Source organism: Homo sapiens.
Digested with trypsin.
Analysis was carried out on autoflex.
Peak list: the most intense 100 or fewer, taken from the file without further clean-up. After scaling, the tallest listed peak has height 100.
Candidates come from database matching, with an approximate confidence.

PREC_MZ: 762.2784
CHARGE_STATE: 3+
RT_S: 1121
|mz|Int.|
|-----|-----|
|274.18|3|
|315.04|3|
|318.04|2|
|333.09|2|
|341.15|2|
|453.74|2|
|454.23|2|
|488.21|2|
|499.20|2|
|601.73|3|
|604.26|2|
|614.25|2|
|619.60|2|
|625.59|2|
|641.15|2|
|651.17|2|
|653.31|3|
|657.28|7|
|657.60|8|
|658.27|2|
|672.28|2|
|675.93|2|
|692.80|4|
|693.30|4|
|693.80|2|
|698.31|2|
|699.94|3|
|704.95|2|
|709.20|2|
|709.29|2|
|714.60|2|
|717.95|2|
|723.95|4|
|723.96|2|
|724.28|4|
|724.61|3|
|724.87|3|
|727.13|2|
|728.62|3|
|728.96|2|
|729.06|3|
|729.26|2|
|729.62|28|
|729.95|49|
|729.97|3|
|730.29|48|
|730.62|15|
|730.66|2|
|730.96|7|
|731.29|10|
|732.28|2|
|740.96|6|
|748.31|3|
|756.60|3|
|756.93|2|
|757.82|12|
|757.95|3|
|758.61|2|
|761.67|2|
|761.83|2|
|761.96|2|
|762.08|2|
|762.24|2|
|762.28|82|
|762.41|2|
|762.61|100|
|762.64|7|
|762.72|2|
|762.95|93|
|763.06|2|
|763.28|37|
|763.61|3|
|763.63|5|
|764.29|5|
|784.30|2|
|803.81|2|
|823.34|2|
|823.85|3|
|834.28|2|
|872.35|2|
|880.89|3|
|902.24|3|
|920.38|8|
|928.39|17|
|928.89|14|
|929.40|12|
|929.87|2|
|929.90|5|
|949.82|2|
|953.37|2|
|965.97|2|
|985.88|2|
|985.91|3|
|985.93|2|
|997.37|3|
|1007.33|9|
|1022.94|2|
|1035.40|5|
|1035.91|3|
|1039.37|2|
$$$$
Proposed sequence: M(+15.99)S(+79.97)DPNMEANSHYGHNDDVR
Estimated confidence: fairly high, 90%
Modifications: oxidation on M1 and phosphorylation on S2
Molecular formula: C87H130N29O38PS2
Calculated mass: 2283.8311 Da
Precursor error: -7.7 ppm
Intensity explained: 70%
Source protein: Platelet endothelial cell adhesion molecule (PECAM1, P16284)
Position in protein: 652-670
Protein's organism: Homo sapiens
Precursor neutral mass: 2283.813 Da
Residues whose order the peaks leave open: M1-S2, P4-N5, M6-E7, N9-H11, Y12-H14, N15-D17, V18-R19
Peak annotations: p+++ isotope 762.61, p+++ 2nd isotope 762.95, p+++ 762.28, p-H3PO4+++ isotope 729.95, p-H3PO4+++ 2nd isotope 730.29, p+++ 3rd isotope 763.28, p-H3PO4+++ 729.62, y_16++ 928.39, p-H3PO4+++ 3rd isotope 730.62, y_16++ isotope 928.89, y_16++ 2nd isotope 929.40, y_17+++ 657.60, y_11++ 657.28, y_16++ 3rd isotope 929.90, y_12++ isotope 693.30, y_12++ 692.80, y_17++ 985.91, y_13-H2O++ 748.31, p-NH3+++ 756.60, y_2 274.18, b_2 315.04, p-NH3+++ isotope 756.93, y_12++ 2nd isotope 693.80, b_14++ 834.28, b_5 641.15, y_8++ 488.21